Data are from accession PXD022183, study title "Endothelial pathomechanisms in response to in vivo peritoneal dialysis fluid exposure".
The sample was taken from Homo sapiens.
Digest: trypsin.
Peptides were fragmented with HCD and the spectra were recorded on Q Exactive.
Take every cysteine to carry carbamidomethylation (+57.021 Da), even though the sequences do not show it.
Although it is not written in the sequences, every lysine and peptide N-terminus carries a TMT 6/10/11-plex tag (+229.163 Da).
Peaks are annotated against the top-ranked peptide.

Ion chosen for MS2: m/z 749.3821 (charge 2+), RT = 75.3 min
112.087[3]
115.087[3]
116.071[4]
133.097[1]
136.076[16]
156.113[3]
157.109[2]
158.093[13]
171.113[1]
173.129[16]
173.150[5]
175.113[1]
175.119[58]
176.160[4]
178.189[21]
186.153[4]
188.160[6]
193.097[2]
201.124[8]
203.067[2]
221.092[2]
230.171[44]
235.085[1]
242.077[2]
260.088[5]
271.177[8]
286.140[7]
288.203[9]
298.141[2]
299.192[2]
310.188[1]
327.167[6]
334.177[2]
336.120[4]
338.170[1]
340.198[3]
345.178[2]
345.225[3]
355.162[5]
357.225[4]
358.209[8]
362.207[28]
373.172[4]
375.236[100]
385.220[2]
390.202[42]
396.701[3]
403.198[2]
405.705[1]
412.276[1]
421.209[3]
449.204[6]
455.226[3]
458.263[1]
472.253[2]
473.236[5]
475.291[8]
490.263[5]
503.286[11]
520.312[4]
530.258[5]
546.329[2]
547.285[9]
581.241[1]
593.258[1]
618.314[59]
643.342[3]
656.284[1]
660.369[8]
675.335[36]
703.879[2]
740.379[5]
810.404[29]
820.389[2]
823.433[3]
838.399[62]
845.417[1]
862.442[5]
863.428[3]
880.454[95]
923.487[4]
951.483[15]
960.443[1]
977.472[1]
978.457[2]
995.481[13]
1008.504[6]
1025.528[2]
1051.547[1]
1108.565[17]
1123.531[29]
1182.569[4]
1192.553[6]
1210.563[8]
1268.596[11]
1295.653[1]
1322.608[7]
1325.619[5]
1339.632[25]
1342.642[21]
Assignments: 175.119: y1, 288.203: y2, 375.236: y3, 490.263: y4, 547.285: y5, 660.369: y6, 823.433: y7, 880.454: y8, 995.481: y9, 1108.565: y10, 390.202: b1, 503.286: b2, 618.314: b3, 675.335: b4, 838.399: b5, 951.483: b6, 1008.504: b7, 1123.531: b8, 1210.563: b9, 157.109: y1-H2O, 158.093: y1-NH3, 271.177: y2-NH3, 357.225: y3-H2O, 358.209: y3-NH3, 472.253: y4-H2O, 473.236: y4-NH3, 530.258: y5-NH3, 643.342: y6-NH3, 862.442: y8-H2O, 863.428: y8-NH3, 977.472: y9-H2O, 978.457: y9-NH3, 820.389: b5-H2O, 1192.553: b9-H2O, 362.207: a1, 475.291: a2, 810.404: a5, 923.487: a6, 1182.569: a9, 740.379: parent-H2O²⁺, 171.113: internal IG, 173.129: internal SI-CO, 193.097: internal GY-CO, 201.124: internal SI, 203.067: internal DS, 221.092: internal GY, 242.077: internal GDS-H2O, 260.088: internal GDS, 286.140: internal LDG, 334.177: internal GYI, 336.120: internal DGY, 373.172: internal IGDS, 449.204: internal LDGY, 112.087: imm(R-NH3), 136.076: imm(Y), 230.171: whole tag
Plausible peptides: {"CLDGYIGDSIR": "confident"}
PTMs: only the fixed ones | Calculated monoisotopic mass: 1496.7496 Da | Intensity explained: 82% | Cleavages seen: 10 of 10 | Source protein: Laminin subunit alpha-4 (LAMA4, Q16363) | Position in protein: 113-123 | Organism: Homo sapiens | Neutral mass: 1496.750 Da | Order not shown by the fragments: none